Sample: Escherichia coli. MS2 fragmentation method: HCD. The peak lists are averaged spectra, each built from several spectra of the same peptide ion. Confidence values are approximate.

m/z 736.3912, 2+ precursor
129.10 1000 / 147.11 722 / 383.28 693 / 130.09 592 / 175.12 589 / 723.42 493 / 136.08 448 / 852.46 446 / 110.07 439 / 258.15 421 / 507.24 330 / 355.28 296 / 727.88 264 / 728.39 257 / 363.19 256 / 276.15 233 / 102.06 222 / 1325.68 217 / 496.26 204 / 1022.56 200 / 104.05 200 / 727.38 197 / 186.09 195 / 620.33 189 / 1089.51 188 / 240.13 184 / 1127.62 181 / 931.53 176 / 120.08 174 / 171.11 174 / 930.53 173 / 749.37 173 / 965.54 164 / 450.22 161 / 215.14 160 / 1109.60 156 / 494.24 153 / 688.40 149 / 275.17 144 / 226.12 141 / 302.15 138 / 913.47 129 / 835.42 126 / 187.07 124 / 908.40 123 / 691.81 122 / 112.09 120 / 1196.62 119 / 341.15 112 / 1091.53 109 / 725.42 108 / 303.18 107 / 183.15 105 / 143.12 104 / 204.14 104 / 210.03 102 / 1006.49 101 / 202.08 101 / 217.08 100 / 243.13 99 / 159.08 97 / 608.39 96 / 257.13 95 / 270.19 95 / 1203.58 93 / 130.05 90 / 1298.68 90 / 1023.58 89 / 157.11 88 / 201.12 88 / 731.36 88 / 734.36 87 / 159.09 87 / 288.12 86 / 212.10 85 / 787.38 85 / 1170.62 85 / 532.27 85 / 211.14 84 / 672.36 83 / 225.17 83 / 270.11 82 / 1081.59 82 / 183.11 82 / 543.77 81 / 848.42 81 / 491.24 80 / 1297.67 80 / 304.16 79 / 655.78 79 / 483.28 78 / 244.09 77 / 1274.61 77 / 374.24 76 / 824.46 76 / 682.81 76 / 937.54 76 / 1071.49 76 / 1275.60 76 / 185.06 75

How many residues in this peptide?
Residue count: 13.

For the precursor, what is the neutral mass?
In daltons, 1470.768, from (m/z − 1.00728) × 2.

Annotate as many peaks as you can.
y1 = 147.11; y2 = 276.15; y3 = 363.19; y4 = 450.22; y5 = 507.24; y6 = 620.33; y7 = 749.37; y10 = 1089.51; b2 = 270.19; b3 = 383.28; b5 = 608.39; b6 = 723.42; b7 = 852.46; b8 = 965.54; b8^2+ = 483.28; b9 = 1022.56; b10 = 1109.60; b11 = 1196.62; b12 = 1325.68; y1-H2O = 129.10; y1-NH3 = 130.09; y2-H2O = 258.15; y6-NH3^2+ = 302.15; y7-H2O = 731.36; y10-H2O = 1071.49; y12-H2O = 1297.67; b7-NH3 = 835.42; a3 = 355.28; a7 = 824.46; a8 = 937.54; a10 = 1081.59; p-H2O^2+ = 727.38; p-NH3^2+ = 727.88; int(LG-CO) = 143.12; int(LG) = 171.11; int(IP-CO) = 183.15; int(IP) = 211.14; int(EL-CO) = 215.14; int(SE) = 217.08; int(PQ) = 226.12; int(EL) = 243.13; int(QD) = 244.09; int(PQD) = 341.15; imm. E = 102.06; imm. R-NH3 = 112.09; p-NH3^2+ M+1 = 728.39; y12-H2O M+1 = 1298.68

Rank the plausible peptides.
RIIPQDELGSSEK
Match probability: 99%
Other contenders: none found

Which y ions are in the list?
y1, y2, y3, y4, y5, y6, y7 and y10.

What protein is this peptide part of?
Protein FdhE (fdhE, P13024), residues 4 to 16.

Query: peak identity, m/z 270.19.
m/z 270.19 is due to b2, that is, the first 2 residues (RI), charge 1+.

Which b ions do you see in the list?
b2, b3, b5, b6, b7, b8, b9, b10, b11 and b12.